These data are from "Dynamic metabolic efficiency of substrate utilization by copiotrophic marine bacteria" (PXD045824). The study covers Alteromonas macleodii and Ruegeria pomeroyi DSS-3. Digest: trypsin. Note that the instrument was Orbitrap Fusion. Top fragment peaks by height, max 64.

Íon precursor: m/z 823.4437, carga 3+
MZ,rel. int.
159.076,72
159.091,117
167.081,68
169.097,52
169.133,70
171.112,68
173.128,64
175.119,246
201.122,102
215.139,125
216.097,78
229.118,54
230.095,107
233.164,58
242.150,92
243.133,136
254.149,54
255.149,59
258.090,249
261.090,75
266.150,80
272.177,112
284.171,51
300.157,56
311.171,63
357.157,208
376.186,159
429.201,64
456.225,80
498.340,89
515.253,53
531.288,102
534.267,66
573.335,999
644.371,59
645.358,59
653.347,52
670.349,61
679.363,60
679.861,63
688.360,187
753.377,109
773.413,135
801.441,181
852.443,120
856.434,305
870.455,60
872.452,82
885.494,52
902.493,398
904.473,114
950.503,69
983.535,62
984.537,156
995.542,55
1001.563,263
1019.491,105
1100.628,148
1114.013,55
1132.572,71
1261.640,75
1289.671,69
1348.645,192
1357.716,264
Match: LEADLGATVIQPC(cam)VVTLDPVTTR
Probability correct: 99%
Precursor error: +4.1 ppm; Backbone bonds with an ion: 13 of 22; Protein match: DUF177 domain-containing protein (SPO2491, Q5LQJ8); Position in protein: 83-105; Organism: Ruegeria pomeroyi; Residues whose order the peaks leave open: L1-E2, A3-D4, L5-A7, T8-V9, P12-C13, P19-T22
Fragment assignments: 171.112 [internal LG] | 173.128 [internal TV-CO] | 175.119 [y1] | 201.122 [internal TV] | 215.139 [a2] | 229.118 [internal DL] | 230.095 [internal PC(cam)-CO] | 242.150 [internal IQ] | 243.133 [b2] | 258.090 [internal PC(cam)] | 300.157 [internal ADL] | 357.157 [internal PC(cam)V] | 429.201 [b4] | 456.225 [internal PC(cam)VV] | 573.335 [y5] | 670.349 [b7] | 679.363 [y12^2] | 679.861 [y12^2 isotope] | 688.360 [y6] | 753.377 [b8-H2O] | 801.441 [y7] | 852.443 [b9-H2O] | 870.455 [b9] | 902.493 [y8] | 983.535 [b10] | 984.537 [y9-NH3] | 1001.563 [y9] | 1100.628 [y10] | 1357.716 [y12]